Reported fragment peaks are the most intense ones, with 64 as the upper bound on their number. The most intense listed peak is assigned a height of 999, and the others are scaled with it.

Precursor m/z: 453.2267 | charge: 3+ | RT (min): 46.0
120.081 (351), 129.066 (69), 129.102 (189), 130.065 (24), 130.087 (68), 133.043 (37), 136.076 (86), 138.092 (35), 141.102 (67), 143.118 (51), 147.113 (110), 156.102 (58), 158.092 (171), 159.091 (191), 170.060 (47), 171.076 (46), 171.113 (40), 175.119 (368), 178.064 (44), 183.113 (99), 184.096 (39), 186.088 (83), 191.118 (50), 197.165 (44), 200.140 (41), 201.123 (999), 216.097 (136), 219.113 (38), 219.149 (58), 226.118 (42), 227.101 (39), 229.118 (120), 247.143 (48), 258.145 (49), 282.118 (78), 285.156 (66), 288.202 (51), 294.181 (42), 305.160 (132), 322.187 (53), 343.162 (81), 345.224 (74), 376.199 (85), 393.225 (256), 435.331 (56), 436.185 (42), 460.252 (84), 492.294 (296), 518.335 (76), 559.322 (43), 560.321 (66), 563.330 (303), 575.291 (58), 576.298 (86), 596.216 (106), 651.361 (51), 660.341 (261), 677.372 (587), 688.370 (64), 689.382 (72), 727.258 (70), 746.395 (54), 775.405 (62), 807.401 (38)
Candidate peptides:
  KLIYIMC(+57.02)C(+57.02)EK (prob. 0.90)
Chemical formula: C59H100N14O16S3
Calculated monoisotopic mass: 1356.6604 Da
Precursor mass error: -1.6 ppm
Backbone bonds with an ion: 5 of 9
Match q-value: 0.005
Protein match: Prostate and testis expressed protein 4 (Pate4, Q09098)
Protein positions: 84-93
Protein's organism: Mus musculus
Neutral mass: 1356.658 Da
Stretches of unproven order: K1-Y4, C8-E9
Fragment matches: {"129.102": "y1-H2O", "130.087": "y1-NH3", "133.043": "imm C(cam)", "136.076": "imm Y", "147.113": "y1", "258.145": "y2-H2O", "436.185": "y3", "518.335": "b4", "596.216": "y4", "727.258": "y5"}

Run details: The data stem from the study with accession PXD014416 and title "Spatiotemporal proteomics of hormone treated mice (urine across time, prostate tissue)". Species of origin: Mus musculus. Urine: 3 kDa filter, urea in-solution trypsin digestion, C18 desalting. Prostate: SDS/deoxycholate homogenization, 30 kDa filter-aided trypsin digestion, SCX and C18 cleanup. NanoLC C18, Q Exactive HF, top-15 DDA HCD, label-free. Sample details: material: prostate; treatment: untreated; time: 8 weeks. Enzyme used for proteolysis: trypsin. Fragmentation was carried out by HCD.